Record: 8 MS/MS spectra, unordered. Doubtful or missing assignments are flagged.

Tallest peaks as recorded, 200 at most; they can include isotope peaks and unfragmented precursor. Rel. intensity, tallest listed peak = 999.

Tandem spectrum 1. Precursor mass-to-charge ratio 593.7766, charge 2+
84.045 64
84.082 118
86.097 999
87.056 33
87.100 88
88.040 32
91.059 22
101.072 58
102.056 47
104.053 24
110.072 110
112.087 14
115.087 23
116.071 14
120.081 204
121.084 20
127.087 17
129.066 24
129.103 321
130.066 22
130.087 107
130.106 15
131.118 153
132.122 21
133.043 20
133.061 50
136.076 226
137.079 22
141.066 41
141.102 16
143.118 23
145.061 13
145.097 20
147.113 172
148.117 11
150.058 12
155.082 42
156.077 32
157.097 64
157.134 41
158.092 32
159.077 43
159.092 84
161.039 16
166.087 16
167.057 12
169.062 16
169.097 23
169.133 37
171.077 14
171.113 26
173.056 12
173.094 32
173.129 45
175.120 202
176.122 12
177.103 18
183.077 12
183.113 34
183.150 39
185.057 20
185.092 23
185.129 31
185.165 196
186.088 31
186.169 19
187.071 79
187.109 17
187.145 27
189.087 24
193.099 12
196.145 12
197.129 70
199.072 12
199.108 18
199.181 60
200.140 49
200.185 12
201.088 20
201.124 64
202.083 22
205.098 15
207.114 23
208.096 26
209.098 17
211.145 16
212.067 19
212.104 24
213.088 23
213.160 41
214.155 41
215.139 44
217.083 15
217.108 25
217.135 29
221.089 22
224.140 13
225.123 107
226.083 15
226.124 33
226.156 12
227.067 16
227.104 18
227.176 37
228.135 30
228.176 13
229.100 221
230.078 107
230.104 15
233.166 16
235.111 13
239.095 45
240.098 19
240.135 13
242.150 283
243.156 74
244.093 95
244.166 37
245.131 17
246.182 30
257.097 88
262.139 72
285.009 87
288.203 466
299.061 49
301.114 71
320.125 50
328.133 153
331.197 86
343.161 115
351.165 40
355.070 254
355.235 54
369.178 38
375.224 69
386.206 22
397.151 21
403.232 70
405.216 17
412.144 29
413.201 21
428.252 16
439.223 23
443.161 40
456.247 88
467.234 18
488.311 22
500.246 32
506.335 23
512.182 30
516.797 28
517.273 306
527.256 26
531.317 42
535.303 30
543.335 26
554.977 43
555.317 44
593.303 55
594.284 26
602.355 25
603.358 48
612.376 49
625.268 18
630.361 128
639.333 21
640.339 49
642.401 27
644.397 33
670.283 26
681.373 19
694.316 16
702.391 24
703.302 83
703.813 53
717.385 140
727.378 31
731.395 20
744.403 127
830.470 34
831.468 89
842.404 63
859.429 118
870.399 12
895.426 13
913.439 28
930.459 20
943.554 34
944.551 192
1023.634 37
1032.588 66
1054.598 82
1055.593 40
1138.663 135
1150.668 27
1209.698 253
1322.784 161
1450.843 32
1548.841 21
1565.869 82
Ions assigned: 175.120 is y(1) +R; 288.203 is y(2) +L; 403.232 is y(3) +D; 517.273 is y(4) +N; 630.361 is y(5) +I; 744.403 is y(6) +N; 859.429 is y(7) +D; 930.459 is y(8) +A; 257.097 is b(2) +C(pyrocam)L; 328.133 is b(3) +A; 443.161 is b(4) +D; 670.283 is b(6) +NI; 158.092 is y(1)-NH3; 386.206 is y(3)-NH3; 500.246 is y(4)-NH3; 727.378 is y(6)-NH3; 842.404 is y(7)-NH3; 913.439 is y(8)-NH3; 229.100 is a(2); 301.114 is internal ADN; 343.161 is internal DNI; 456.247 is internal INDL; 86.097 is imm. L/I; 87.056 is imm. N; 88.040 is imm. D; 112.087 is imm. R-NH3; 87.100 is imm. L/I isotope; 176.122 is y(1) isotope; 230.104 is a(2) isotope
Assignment: C(pyrocam)LADNINDLR
Reliability: 0.75
Could also be: something unlisted (0.25)

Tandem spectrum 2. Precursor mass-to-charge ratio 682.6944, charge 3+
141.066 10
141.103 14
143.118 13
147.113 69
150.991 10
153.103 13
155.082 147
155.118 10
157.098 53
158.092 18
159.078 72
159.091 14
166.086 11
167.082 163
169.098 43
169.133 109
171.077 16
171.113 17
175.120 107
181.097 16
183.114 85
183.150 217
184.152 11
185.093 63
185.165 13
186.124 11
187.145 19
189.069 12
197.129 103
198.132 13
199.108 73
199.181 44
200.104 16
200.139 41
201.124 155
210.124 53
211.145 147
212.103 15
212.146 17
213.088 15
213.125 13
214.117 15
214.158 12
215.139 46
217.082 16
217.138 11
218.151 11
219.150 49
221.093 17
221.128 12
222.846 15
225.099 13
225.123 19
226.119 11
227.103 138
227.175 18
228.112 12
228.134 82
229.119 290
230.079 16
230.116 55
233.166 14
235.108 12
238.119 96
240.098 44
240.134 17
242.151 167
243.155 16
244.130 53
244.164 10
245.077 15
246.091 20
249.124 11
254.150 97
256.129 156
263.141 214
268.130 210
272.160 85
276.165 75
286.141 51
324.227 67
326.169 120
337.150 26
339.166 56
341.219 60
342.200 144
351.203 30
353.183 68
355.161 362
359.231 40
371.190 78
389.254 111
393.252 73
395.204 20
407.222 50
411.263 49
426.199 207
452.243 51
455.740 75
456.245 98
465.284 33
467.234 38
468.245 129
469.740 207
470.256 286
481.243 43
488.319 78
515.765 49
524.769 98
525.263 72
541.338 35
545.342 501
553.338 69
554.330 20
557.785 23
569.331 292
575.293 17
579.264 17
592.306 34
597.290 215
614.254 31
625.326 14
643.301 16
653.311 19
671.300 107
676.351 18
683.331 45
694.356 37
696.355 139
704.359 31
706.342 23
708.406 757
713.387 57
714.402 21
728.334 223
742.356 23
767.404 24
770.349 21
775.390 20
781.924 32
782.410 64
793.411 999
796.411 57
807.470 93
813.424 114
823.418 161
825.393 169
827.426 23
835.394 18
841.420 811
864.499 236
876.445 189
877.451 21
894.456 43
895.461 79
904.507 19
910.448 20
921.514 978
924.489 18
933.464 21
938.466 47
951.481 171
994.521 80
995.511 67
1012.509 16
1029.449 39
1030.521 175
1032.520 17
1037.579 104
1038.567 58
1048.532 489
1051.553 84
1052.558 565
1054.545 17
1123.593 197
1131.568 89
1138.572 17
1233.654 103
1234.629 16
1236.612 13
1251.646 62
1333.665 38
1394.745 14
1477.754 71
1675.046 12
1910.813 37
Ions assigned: 175.120 is y(1) +R; 276.165 is y(2) +T; 389.254 is y(3) +L; 488.319 is y(4) +V; 545.342 is y(5) +G; 708.406 is y(6) +Y; 807.470 is y(7) +V; 864.499 is y(8) +G; 921.514 is y(9) +G; 1052.558 is y(10) +M; 1123.593 is y(11) +A; 1251.646 is y(12) +Q; 1477.754 is y(14) +PE; 229.119 is b(2) +VE; 342.200 is b(3) +I; 470.256 is b(4) +Q; 569.331 is b(5) +V; 994.521 is b(9); 158.092 is y(1)-NH3; 186.124 is y(3)-H2O++; 1233.654 is y(12)-H2O; 1234.629 is y(12)-NH3; 452.243 is b(4)-H2O; 201.124 is a(2); 541.338 is a(5); 214.117 is internal GGV; 246.091 is internal MGG; 326.169 is internal VPE; 337.150 is internal PEQ-H2O; 341.219 is internal IQV; 353.183 is internal EIQ-H2O; 355.161 is internal PEQ; 371.190 is internal EIQ; 426.199 is internal PEQA
Assignment: VEIQVPEQAMGGVYGVLTR
Reliability: 0.99
Could also be: none
Species: Sordaria macrospora; Order not fixed by the main ion series: V1-E2, P6-E7

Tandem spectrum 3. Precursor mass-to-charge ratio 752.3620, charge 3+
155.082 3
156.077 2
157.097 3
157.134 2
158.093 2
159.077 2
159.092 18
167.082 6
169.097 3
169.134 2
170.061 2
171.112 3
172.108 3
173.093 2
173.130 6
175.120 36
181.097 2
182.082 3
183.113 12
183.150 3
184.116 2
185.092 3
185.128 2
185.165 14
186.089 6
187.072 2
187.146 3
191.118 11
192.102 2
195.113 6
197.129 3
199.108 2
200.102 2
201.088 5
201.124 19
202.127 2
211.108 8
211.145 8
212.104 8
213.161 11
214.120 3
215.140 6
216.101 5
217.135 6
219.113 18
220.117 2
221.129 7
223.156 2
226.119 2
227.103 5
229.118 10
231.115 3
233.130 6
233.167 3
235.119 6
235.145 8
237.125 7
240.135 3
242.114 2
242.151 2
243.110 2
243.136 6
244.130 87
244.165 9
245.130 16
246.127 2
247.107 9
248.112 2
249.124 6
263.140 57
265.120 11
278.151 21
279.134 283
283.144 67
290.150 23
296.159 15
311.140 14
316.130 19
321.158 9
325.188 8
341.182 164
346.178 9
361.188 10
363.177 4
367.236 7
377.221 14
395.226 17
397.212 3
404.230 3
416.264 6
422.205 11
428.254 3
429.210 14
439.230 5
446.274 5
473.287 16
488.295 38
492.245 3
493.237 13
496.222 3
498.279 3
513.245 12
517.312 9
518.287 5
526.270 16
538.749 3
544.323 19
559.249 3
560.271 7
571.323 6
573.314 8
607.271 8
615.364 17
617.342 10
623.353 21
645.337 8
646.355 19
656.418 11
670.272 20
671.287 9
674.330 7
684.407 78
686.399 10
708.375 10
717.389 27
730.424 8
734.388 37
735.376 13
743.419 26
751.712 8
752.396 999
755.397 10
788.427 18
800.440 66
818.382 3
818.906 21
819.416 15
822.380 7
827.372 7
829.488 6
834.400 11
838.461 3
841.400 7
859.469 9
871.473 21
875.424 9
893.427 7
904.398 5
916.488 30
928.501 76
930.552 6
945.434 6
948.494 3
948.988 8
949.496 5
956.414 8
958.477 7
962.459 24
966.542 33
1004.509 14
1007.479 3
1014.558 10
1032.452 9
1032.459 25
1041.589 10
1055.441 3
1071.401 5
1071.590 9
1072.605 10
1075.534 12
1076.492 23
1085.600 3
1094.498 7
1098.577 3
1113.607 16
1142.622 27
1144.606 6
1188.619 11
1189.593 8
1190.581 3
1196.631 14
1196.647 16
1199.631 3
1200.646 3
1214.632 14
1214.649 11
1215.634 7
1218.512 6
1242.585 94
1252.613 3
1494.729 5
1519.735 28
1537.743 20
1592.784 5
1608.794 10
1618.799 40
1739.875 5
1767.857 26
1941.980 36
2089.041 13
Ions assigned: 175.120 is y(1) +R; 446.274 is y(4) +TGL; 517.312 is y(5) +A; 646.355 is y(6) +E; 717.389 is y(7) +A; 788.427 is y(8) +A; 859.469 is y(9) +A; 916.488 is y(10) +G; 1199.631 is y(13) +PSV; 263.140 is b(2) +VY; 1055.441 is b(9); 158.093 is y(1)-NH3; 893.427 is y(18)-H2O++; 245.130 is b(2)-H2O; 235.145 is a(2)
Assignment: VYSTDC(cam)DTLPSVGAAAEATGLR via the M+1 peak
Reliability: 0.90
Could also be: none
Species: Sordaria macrospora; Order not fixed by the main ion series: V1-Y2, S3-L9, P10-V12, T19-L21

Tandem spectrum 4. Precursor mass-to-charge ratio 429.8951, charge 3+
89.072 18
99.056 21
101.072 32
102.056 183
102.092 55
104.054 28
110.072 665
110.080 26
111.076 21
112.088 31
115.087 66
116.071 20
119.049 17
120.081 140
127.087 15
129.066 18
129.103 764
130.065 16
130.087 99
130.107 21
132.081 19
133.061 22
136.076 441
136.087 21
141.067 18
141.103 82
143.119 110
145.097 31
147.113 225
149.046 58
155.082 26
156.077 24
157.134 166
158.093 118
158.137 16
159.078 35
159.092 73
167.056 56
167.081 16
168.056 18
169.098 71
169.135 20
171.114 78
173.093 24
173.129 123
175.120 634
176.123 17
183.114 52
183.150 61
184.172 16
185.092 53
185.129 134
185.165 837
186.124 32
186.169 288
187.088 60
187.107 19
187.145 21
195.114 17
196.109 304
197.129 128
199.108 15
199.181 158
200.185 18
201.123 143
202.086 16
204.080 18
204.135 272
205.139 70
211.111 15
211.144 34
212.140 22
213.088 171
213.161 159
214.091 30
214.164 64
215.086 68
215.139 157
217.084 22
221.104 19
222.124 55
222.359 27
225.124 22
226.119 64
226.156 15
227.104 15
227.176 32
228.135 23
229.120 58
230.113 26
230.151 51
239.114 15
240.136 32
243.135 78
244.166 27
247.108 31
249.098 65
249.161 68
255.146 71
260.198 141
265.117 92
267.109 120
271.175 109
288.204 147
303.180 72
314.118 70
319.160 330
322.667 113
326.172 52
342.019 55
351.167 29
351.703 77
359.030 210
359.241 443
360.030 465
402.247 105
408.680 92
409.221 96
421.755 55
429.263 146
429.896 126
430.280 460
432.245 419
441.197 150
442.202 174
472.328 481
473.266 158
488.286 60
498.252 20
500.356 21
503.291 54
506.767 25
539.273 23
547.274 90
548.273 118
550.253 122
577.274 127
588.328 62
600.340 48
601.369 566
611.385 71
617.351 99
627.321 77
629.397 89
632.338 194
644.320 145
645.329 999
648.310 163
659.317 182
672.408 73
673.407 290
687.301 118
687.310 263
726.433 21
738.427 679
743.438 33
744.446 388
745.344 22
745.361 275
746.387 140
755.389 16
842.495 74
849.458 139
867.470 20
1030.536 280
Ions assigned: 175.120 is y(1) +R; 288.204 is y(2) +L; 359.241 is y(3) +A; 472.328 is y(4) +L; 601.369 is y(5) +E; 738.427 is y(6) +H; 867.470 is y(7) +E; 1030.536 is y(8) +Y; 211.111 is b(3)++ +(fo)-TKY; 550.253 is b(4) +E; 687.310 is b(5) +H; 408.680 is b(6)++ +E; 158.093 is y(1)-NH3; 271.175 is y(2)-NH3; 849.458 is y(7)-H2O; 506.767 is y(8)-H2O++; 240.136 is b(2)-H2O; 548.273 is b(9)-H2O++; 102.056 is a(1); 230.151 is a(2); 659.317 is a(5); 429.896 is parent+++; 110.072 is imm. H; 112.088 is imm. R-NH3; 136.076 is imm. Y; 111.076 is imm. H isotope; 176.123 is y(1) isotope
Assignment: (fo)-TKYEHELALR
Reliability: 0.75
Could also be: T(fo)KYEHELALR (0.10); something unlisted (0.15)
The fragments leave the site open.
Species: Homo sapiens

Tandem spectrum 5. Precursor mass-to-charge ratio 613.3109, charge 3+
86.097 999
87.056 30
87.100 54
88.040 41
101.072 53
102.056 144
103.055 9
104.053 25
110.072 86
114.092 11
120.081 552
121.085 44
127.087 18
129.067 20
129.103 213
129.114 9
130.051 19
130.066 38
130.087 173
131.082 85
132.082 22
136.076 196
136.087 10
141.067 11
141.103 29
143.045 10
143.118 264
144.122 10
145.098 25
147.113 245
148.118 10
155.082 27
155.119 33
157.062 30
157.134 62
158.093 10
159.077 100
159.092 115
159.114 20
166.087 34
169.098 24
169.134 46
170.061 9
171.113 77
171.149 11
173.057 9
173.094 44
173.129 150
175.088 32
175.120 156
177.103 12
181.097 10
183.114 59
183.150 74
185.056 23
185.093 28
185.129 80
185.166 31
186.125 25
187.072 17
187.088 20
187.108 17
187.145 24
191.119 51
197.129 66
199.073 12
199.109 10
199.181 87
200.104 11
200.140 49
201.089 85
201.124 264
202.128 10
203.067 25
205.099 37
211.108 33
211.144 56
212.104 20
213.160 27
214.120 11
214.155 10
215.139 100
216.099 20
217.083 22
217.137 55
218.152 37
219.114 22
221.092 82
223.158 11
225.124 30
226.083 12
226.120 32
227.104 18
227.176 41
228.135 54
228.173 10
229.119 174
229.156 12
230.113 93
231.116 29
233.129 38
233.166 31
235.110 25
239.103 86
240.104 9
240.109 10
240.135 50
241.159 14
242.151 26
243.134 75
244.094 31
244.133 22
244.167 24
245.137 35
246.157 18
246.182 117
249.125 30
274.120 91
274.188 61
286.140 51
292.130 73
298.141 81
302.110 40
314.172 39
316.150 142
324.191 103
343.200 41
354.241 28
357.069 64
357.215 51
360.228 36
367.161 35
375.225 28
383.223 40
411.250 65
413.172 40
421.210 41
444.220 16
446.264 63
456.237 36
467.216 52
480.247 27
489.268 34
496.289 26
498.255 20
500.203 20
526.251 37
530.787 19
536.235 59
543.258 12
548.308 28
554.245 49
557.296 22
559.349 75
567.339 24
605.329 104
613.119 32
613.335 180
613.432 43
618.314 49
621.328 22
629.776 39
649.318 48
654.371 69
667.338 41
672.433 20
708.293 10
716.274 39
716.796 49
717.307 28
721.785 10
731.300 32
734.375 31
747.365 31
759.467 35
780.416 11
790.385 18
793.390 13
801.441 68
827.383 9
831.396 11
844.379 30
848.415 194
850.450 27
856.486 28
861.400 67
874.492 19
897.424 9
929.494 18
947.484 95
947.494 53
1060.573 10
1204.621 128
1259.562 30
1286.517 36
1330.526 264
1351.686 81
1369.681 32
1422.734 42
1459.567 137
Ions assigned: 147.113 is y(1) +K; 218.152 is y(2) +A; 145.098 is y(3)++ +A; 360.228 is y(4) +A; 489.268 is y(5) +E; 245.137 is y(5)++; 618.314 is y(6) +E; 747.365 is y(7) +E; 861.400 is y(8) +N; 159.077 is b(2) +SA; 230.113 is b(3) +A; 343.200 is b(4) +L; 129.103 is y(1)-H2O; 130.087 is y(1)-NH3; 200.140 is y(2)-H2O; 201.124 is y(2)-NH3; 844.379 is y(8)-NH3; 141.067 is b(2)-H2O; 212.104 is b(3)-H2O; 456.237 is b(5)-H2O; 131.082 is a(2); 214.120 is internal AAA; 86.097 is imm. L/I; 87.056 is imm. N; 102.056 is imm. E; 104.053 is imm. M; 120.081 is imm. F; 87.100 is imm. L/I isotope; 121.085 is imm. F isotope; 148.118 is y(1) isotope; 202.128 is y(2)-NH3 isotope; 231.116 is b(3) isotope
Assignment: SAALMLEFLNEEEAAAK via the M+1 peak
Reliability: 0.99
Could also be: none
Species: Sordaria macrospora; Order not fixed by the main ion series: S1-A2, M5-L9

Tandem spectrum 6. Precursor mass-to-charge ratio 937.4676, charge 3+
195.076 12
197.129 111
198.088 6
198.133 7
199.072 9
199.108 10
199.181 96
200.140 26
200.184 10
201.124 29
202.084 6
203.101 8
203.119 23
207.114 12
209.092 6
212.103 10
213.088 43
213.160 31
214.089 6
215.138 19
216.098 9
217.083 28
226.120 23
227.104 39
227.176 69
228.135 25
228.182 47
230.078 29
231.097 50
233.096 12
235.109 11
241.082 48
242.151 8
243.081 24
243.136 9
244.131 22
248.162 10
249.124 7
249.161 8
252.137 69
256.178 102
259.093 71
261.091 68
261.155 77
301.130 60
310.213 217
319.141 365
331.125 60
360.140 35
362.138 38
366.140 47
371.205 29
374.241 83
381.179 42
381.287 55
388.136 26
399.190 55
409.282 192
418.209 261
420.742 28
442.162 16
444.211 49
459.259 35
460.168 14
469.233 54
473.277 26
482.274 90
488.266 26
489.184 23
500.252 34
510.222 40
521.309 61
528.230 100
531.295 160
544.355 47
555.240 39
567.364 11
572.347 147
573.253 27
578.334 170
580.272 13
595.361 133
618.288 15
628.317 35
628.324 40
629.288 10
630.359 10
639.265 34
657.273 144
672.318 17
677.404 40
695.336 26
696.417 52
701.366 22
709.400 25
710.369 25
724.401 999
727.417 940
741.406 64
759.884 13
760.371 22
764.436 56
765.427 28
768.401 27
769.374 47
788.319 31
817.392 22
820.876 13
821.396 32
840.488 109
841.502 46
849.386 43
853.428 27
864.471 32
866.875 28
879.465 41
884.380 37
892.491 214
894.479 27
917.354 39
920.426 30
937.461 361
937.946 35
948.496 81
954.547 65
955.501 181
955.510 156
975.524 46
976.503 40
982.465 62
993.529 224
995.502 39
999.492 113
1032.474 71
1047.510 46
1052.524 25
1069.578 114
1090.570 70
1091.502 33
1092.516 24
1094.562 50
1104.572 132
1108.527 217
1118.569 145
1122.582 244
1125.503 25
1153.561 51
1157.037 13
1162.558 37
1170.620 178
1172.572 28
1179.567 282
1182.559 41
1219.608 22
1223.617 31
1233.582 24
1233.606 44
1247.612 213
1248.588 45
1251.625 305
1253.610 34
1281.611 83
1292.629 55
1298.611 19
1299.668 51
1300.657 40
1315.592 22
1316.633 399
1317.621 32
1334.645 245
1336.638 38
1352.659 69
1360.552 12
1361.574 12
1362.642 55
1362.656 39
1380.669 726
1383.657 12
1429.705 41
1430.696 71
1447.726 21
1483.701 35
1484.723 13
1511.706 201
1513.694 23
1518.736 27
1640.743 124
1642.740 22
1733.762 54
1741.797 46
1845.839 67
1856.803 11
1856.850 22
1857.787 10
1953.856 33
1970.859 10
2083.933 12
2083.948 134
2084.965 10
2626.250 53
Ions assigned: 261.155 is y(2) +NK; 374.241 is y(3) +L; 521.309 is y(4) +F; 578.334 is y(5) +G; 677.404 is y(6) +V; 764.436 is y(7) +S; 879.465 is y(8) +D; 1108.527 is y(10) +NN(deam); 1179.567 is y(11) +A; 1292.629 is y(12) +L; 2626.250 is y(24); 1518.736 is b(14); 759.884 is b(14)++; 244.131 is y(2)-NH3; 1091.502 is y(10)-NH3; 1162.558 is y(11)-NH3; 1362.656 is y(13)-NH3; 1172.572 is y(21)-NH3++; 1122.582 is b(11)-NH3
Assignment: IAPPAPHQIVDYESLANN(deam)DSVGFLNK
Reliability: 0.60
Could also be: IAPPAPHQIVDYESLAN(deam)NDSVGFLNK (0.30)
The fragments leave the site open.
Species: Sordaria macrospora

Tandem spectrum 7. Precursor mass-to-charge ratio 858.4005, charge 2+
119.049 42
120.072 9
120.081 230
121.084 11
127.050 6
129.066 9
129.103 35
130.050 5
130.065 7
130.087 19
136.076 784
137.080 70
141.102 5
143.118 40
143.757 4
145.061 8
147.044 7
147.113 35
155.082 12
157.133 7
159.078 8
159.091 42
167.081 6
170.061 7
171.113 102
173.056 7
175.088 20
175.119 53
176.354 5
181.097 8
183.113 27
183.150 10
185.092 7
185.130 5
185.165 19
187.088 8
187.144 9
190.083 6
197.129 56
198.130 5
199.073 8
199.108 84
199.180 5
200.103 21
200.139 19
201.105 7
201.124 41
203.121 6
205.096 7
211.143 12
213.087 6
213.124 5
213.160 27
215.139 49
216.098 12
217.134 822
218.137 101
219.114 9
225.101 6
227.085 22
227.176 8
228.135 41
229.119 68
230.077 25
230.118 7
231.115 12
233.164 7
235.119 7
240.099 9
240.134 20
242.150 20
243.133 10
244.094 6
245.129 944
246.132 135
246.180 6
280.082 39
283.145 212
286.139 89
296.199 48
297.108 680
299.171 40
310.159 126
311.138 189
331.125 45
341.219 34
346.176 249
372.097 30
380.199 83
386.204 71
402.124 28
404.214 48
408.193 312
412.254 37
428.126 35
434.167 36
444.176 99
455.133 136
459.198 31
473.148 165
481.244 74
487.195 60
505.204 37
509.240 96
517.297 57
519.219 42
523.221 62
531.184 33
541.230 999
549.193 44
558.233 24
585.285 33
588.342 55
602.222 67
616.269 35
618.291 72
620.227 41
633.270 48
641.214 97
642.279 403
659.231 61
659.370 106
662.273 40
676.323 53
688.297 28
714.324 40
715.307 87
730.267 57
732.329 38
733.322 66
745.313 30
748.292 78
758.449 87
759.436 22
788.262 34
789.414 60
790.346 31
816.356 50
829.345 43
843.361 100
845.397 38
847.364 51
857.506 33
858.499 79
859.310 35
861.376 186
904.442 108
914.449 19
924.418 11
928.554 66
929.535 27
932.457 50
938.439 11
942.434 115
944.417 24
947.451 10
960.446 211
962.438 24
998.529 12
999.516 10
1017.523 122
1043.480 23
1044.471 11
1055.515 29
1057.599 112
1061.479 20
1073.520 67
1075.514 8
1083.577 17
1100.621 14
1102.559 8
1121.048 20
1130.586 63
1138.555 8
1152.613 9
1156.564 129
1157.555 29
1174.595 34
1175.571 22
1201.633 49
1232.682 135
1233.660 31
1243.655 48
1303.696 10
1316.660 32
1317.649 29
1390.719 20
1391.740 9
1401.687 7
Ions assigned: 147.113 is y(1) +K; 404.214 is y(3) +EQ; 517.297 is y(4) +I; 588.342 is y(5) +A; 659.370 is y(6) +A; 758.449 is y(7) +V; 928.554 is y(9) +AV; 1057.599 is y(10) +E; 1243.655 is y(11) +W; 372.097 is b(3) +C(cam)N(-nh3)N; 473.148 is b(4) +T; 659.231 is b(5) +W; 788.262 is b(6) +E; 129.103 is y(1)-H2O; 130.087 is y(1)-NH3; 386.204 is y(3)-H2O; 455.133 is b(4)-H2O; 641.214 is b(5)-H2O; 159.091 is imm. W
Assignment: C(cam)N(-nh3)NTWEAVVAAIEQK
Reliability: 0.20
Could also be: C(cam)NN(-nh3)TWEAVVAAIEQK (0.20); something unlisted (0.60)
The fragments leave the site open.

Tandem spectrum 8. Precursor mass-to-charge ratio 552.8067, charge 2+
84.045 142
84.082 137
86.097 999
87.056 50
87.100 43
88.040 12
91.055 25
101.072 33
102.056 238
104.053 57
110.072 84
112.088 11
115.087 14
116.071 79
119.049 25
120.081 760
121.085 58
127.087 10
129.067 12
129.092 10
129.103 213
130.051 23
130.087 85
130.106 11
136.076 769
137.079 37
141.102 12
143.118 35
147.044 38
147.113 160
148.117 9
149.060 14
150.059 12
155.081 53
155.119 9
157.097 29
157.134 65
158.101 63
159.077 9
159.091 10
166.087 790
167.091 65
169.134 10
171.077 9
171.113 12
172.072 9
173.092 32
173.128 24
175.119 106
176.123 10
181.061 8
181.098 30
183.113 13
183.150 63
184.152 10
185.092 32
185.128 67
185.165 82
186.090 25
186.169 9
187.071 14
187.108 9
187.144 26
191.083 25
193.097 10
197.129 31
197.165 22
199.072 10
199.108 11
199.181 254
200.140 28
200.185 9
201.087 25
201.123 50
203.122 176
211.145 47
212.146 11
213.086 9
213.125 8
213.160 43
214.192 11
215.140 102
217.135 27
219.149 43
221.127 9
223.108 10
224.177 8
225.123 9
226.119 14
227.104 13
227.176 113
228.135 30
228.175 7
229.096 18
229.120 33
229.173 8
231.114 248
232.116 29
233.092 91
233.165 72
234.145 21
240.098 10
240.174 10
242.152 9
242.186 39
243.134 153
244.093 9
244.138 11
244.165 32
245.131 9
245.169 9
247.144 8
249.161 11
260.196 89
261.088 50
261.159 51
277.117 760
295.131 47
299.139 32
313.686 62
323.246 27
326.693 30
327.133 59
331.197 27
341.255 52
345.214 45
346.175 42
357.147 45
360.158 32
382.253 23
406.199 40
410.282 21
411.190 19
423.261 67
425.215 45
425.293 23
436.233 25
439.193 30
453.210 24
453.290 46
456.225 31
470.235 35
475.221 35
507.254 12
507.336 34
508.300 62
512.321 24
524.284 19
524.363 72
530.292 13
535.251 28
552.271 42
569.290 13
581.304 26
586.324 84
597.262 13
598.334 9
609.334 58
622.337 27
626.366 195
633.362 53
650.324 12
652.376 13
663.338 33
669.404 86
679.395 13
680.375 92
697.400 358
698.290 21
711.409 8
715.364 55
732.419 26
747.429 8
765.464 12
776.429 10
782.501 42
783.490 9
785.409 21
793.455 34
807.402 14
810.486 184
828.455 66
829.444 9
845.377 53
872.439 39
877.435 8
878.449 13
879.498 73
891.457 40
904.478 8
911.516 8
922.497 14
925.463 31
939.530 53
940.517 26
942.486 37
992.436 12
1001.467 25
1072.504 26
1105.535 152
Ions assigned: 166.087 is y(1) +F; 295.131 is y(2) +E; 242.186 is b(2) +KL; 341.255 is b(3) +V; 512.321 is b(5) +GN; 626.366 is b(6) +N; 313.686 is b(6)++; 697.400 is b(7) +A; 810.486 is b(8) +L; 939.530 is b(9) +E; 277.117 is y(2)-H2O; 224.177 is b(2)-H2O; 323.246 is b(3)-H2O; 609.334 is b(6)-NH3; 679.395 is b(7)-H2O; 680.375 is b(7)-NH3; 793.455 is b(8)-NH3; 922.497 is b(9)-NH3; 214.192 is a(2); 669.404 is a(7); 129.103 is internal VG-CO; 157.097 is internal VG; 157.134 is internal AL-CO; 172.072 is internal GN; 185.128 is internal AL; 185.165 is internal LV-CO; 186.090 is internal NA; 213.160 is internal LV; 215.140 is internal LE-CO; 225.123 is internal LE-H2O; 229.096 is internal NN; 243.134 is internal LE; 84.045 is imm. E-H2O; 84.082 is imm. K-NH3; 86.097 is imm. L/I; 87.056 is imm. N; 102.056 is imm. E; 120.081 is imm. F; 87.100 is imm. L/I isotope; 121.085 is imm. F isotope; 130.106 is internal VG-CO isotope; 167.091 is y(1) isotope; 186.169 is internal LV-CO isotope; 244.138 is internal LE isotope
Assignment: KLVGNNALEF
Reliability: 0.99
Could also be: none
Order not fixed by the main ion series: K1-L2, G4-N5

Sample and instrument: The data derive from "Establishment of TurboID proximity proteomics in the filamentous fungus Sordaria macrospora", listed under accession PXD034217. The sample under study is from Sordaria macrospora. Digested with trypsin. Instrument used: Q Exactive HF. Fragment m/z values are singly charged equivalents where a charge could be assigned, and as recorded otherwise.